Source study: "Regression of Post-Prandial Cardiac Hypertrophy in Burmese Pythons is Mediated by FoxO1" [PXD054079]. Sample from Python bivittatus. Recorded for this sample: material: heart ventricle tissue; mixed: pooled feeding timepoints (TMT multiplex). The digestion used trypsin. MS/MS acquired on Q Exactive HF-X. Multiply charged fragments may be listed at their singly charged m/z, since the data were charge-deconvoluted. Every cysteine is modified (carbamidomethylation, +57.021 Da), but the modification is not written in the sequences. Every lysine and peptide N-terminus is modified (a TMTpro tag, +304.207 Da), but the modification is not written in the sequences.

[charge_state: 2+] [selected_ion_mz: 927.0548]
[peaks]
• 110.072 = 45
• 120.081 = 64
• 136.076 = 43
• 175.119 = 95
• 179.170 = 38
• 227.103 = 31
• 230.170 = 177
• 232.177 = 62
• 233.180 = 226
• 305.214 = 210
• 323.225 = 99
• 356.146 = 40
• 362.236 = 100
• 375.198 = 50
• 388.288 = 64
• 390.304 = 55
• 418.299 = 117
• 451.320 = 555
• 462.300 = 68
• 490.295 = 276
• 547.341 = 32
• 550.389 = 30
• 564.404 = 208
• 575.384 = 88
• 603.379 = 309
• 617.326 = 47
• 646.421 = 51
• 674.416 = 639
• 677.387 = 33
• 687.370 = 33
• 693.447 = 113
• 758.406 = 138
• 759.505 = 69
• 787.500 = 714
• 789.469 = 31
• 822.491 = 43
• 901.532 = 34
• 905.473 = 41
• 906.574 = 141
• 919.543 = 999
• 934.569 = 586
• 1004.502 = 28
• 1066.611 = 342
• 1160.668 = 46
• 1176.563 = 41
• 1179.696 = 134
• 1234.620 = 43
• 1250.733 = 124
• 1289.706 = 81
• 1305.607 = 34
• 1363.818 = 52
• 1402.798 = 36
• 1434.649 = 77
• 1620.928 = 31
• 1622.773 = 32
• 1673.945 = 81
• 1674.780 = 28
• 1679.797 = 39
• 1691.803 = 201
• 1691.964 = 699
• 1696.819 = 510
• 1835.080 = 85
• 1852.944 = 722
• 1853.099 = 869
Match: GQLALFPEELK
Reliability: 99%
Molecular formula: C74[13C]14H143N15[15N]4O23
Theoretical neutral mass: 1852.0955 Da
Bond coverage: 10 of 10
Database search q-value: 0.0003
Taxon: Python bivittatus
Measured neutral mass: 1852.095 Da
Order not fixed by the main ion series: none
Assignments: 919.543 -> y5+ | 1853.099 -> precursor+ | 787.500 -> b5+ | 674.416 -> b4+ | 934.569 -> b6+ | 451.320 -> y1+ | 1066.611 -> y6+ | 603.379 -> b3+ | 490.295 -> b2+ | 305.214 -> intact tag | 564.404 -> y2+ | 906.574 -> a6+ | 1179.696 -> y7+ | 1250.733 -> y8+ | 693.447 -> y3+ | 362.236 -> b1+ | 575.384 -> a3+ | 1289.706 -> b9+ | 759.505 -> a5+ | 462.300 -> a2+ | 120.081 -> F immonium | 1363.818 -> y9+ | 646.421 -> a4+ | 1160.668 -> b8+ | 822.491 -> y4+ | 356.146 -> internal PEE | 1402.798 -> b10+ | 901.532 -> y5-H2O+ | 227.103 -> internal PE